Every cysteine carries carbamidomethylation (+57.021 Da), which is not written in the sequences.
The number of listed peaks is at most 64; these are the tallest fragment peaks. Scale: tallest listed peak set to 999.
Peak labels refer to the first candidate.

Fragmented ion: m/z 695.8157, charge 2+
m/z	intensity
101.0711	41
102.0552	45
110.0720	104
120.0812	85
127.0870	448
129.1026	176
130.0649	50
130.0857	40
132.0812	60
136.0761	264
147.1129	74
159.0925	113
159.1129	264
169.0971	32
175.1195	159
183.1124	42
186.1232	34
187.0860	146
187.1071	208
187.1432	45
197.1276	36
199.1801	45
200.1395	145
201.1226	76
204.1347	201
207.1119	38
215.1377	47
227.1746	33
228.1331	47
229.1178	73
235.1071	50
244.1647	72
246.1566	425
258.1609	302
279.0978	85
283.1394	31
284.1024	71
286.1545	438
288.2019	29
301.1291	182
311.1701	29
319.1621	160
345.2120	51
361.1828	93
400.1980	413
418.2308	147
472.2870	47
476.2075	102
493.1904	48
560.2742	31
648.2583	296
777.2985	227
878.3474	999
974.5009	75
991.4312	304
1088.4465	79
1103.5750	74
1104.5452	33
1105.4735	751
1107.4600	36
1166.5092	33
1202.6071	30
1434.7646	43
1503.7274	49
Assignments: 175.1195 y1 +R, 246.1566 y2 +A, 361.1828 y3 +D, 476.2075 y4 +D, 648.2583 y6 +GD, 777.2985 y7 +E, 878.3474 y8 +T, 991.4312 y9 +I, 1105.4735 y10 +N, 286.1545 b2 +VW, 400.1980 b3 +N, 1088.4465 y10-NH3, 258.1609 a2, 187.1432 int IT-CO, 197.1276 int IT-H2O, 200.1395 int NI-CO, 215.1377 int IT, 228.1331 int NI, 301.1291 int WN, 102.0552 immonium E, 159.0925 immonium W
Proposed sequence: VWNITEGDDDAR, probability 99%
Modified residues: none
Molecular formula: C58H87N17O23
Precursor error: +0.6 ppm
Matched intensity: 58%
Cleavages seen: 9 of 11
From protein: Alcohol dehydrogenase (yqhD, A0A7H8UCX1)
Protein's organism: Enterobacter cloacae
Observed mass: 1389.617 Da

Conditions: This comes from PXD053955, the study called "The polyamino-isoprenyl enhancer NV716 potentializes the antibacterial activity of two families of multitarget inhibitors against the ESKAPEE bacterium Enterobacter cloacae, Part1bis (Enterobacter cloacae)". The sample derives from Enterobacter cloacae. Experimental condition: strain: ATCC 23355; material: cell lysate; extract: streptavidin enrichment of click-labelled proteins. Peptides were produced with trypsin as the protease. MS instrument: Q Exactive Plus. The peak lists were processed by MaxQuant, which moves fragments of known charge to their 1+ m/z.